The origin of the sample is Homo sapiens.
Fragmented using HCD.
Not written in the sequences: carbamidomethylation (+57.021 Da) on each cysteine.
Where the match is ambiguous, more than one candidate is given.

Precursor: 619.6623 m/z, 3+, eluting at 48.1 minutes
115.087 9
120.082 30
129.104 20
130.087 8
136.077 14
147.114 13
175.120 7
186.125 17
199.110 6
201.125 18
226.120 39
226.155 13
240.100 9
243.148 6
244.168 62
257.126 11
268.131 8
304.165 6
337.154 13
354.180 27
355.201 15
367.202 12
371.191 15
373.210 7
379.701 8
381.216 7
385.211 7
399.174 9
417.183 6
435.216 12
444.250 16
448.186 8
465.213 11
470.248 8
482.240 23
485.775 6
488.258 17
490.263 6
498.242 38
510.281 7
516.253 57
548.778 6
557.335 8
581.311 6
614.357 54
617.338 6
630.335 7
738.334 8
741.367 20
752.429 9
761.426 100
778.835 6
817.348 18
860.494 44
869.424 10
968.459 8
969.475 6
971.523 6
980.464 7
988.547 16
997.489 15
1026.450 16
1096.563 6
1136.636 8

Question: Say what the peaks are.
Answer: 147.114: y1 +K | 244.168: y2 +P | 373.210: y3 +E | 444.250: y4 +A | 557.335: y5 +L | 614.357: y6 +G | 761.426: y7 +F | 381.216: y7++ | 860.494: y8 +V | 988.547: y9 +Q | 417.183: b4 | 516.253: b5 +V | 741.367: b7 +PQ | 869.424: b8 +Q | 997.489: b9 +Q | 1096.563: b10 +V | 129.104: y1-H2O | 130.087: y1-NH3 | 226.155: y2-H2O | 355.201: y3-H2O | 971.523: y9-NH3 | 485.775: y9-H2O++ | 399.174: b4-H2O | 498.242: b5-H2O | 980.464: b9-NH3 | 488.258: a5 | 199.110: internal-PT | 226.120: internal-PQ | 257.126: internal-QQ | 304.165: internal-VFG | 354.180: internal-PQQ | 385.211: internal-PTSV | 482.240: internal-PQQQ | 581.311: internal-PQQQV | 120.082: immonium F

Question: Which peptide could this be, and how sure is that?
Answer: MPTSVPQQQVFGLAEPK
Conf.: almost certain